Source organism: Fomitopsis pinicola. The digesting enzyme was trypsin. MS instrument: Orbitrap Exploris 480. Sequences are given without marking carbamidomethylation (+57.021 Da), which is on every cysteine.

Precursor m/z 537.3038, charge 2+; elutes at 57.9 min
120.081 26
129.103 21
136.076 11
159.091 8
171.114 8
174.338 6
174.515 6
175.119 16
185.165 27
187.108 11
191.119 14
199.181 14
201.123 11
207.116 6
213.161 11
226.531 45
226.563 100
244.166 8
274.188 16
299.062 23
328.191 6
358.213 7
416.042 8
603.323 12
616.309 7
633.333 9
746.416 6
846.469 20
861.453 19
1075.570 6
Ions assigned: {"immonium F": 120.081, "y1-H2O": 129.103, "a2": 185.165, "b2": 213.161, "y2": 244.166, "b3": 328.191, "y3": 358.213, "y5-NH3": 616.309, "y5": 633.333, "y6": 746.416, "y7": 861.453}
Best candidate: VLDLQFNPK
P(correct): 99%
Also possible: n/a
Monoisotopic mass: 1072.5917 Da | Precursor error: +1.3 ppm | Intensity explained: 31% | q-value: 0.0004 | Protein match: ATPase dynein-related AAA domain-containing protein (FOMPIDRAFT_1119374, S8FKT2) | Protein positions: 1062-1070 | Precursor neutral mass: 1072.593 Da | Order not shown by the fragments: V1-L2, Q5-F6, P8-K9